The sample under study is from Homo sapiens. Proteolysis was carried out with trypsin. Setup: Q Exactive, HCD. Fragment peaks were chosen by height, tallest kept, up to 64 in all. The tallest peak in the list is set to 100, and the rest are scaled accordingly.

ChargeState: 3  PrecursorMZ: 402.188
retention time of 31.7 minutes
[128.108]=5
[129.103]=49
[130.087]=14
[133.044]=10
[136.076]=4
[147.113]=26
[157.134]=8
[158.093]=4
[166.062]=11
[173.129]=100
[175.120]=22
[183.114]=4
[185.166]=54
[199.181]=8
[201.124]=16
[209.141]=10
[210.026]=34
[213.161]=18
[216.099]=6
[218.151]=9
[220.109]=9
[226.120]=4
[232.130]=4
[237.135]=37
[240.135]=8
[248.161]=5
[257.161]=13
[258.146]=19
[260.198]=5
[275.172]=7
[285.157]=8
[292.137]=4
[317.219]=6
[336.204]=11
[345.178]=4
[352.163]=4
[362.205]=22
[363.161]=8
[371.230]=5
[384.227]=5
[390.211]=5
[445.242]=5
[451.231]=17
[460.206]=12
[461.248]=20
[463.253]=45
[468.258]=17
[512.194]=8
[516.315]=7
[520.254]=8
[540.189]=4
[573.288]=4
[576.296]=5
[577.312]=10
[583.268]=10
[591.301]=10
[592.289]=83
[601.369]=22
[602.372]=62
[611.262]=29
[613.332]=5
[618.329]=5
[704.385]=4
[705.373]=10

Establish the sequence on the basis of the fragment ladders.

Since the precursor at m/z 402.188 has charge 3+, its neutral mass is 1203.542 Da.

y series, reading in from the C-terminus, initial value water plus a proton (19.018):
y1 147.113: +128.095 = K
y2 275.172: +128.059 = Q
y3 362.205: +87.033 = S
y4 463.253: +101.048 = T
Final y -> MH+: 741.30 = a gap (residues unknown)

b ions in order from the N-terminus, measured from a proton (1.007):
b2 237.135: +236.128 = a gap consistent with H + V
b3 336.204: +99.069 = V
b4 451.231: +115.027 = D
b5 611.262: +160.031 = C(+57.02)

Across the two ladders, b 611.262 to the complement of y 463.253: 131.04 = M

The steps fix [236.128]VDC(cam)MTSQK, where a mass stands for residues that they leave open.

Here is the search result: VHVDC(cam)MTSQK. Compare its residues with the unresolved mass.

VH weighs 236.127, for the gap of 236.128.
The whole peptide comes to 1203.538 Da, against 1203.542 measured.

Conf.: confident, 99%
Peak annotations:
  129.103 y1-H2O+
  463.253 y4+
  237.135 b2+
  611.262 b5+
  147.113 y1+
  362.205 y3+
  258.146 y2-NH3+
  451.231 b4+
  130.087 y1-NH3+
  257.161 y2-H2O+
  336.204 b3+
  583.268 a5+
  133.044 immonium C(cam)
  209.141 a2+
  512.194 int. HVDC(cam)
  275.172 y2+
  445.242 y4-H2O+
  352.163 int. HVD
  226.120 b4++
  345.178 y3-NH3+
  232.130 y4++